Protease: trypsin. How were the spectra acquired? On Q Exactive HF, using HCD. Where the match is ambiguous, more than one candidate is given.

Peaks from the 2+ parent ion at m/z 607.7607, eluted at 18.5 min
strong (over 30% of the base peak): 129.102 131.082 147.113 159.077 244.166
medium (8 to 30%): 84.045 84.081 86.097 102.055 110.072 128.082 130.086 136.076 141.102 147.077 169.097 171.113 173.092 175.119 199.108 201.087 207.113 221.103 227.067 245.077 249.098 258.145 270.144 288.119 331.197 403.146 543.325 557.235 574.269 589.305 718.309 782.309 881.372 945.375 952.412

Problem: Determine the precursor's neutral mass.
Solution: Neutral mass: 1213.507 Da; formula: (m/z − 1.00728) × 2.

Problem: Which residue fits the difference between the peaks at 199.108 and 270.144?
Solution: It works out to 71.036, which fits alanine (A) (residue mass 71.037).

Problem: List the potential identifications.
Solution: TPAYGSM(ox)DNSR [near certain]

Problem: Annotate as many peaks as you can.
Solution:
imm Y 136.076
a_2 171.113
y_1 175.119
b_2 199.108
b_3 270.144
y_10++ 557.235
y_7-CH4SO 718.309
y_7 782.309
y_8-CH4SO 881.372
y_8 945.375
y_9-CH4SO 952.412

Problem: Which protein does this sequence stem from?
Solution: Transcription elongation factor SPT5 (spt-5, Q21338, Caenorhabditis elegans), residues 899 to 909.

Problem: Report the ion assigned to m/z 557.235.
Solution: m/z 557.235, ion y_10++, the last 10 residues (PAYGSMDNSR), charge 2+.

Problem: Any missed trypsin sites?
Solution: No missed cleavages.

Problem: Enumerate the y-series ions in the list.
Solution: y1, y7, y8 and y10.